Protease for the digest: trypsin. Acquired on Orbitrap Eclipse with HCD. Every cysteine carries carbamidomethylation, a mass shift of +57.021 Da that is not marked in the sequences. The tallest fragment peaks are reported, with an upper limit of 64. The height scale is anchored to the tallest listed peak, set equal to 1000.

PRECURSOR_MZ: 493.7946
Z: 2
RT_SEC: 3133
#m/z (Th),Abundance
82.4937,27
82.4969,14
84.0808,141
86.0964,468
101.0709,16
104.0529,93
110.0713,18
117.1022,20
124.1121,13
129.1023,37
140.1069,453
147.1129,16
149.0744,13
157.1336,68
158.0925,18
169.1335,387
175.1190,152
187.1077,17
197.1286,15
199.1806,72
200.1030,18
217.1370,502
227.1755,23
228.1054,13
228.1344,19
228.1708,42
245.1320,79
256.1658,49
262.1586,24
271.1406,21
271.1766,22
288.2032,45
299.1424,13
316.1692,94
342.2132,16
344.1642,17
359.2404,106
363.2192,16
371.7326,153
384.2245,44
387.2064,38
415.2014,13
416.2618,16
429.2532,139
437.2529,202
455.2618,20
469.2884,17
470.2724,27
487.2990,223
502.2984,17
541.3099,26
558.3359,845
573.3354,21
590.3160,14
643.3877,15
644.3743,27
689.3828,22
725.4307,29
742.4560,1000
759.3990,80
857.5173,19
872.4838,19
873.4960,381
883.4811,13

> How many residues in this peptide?
The peptide has 8 residues.

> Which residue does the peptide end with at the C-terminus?
Residue: arginine (R).

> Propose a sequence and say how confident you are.
IMK[Propionyl]AQALR (prob. 90%)

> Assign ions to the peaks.
86.0964	immonium L/I
101.0709	immonium Q
104.0529	immonium M
158.0925	y1-NH3
175.1190	y1
200.1030	int(AQ)
217.1370	a2
228.1708	int(K[Propionyl]A-CO)
245.1320	b2
256.1658	int(K[Propionyl]A)
271.1406	int(AQA)
271.1766	y2-NH3
288.2032	y2
316.1692	int(MK[Propionyl])
342.2132	y3-NH3
359.2404	y3
363.2192	y6-NH3++
371.7326	y6++
384.2245	int(K[Propionyl]AQ)
387.2064	int(MK[Propionyl]A)
429.2532	b3
437.2529	y7++
455.2618	int(K[Propionyl]AQA)
469.2884	y4-H2O
470.2724	y4-NH3
487.2990	y4
541.3099	y5-NH3
558.3359	y5
725.4307	y6-NH3
742.4560	y6
873.4960	y7

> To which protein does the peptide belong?
Putative heat shock protein HSP 90-alpha A4 (HSP90AA4P, Q58FG1, Homo sapiens), residues 301 to 308; the same sequence is also encoded elsewhere (other genes: 3).

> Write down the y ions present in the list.
y1, y2, y3, y4, y5, y6 and y7.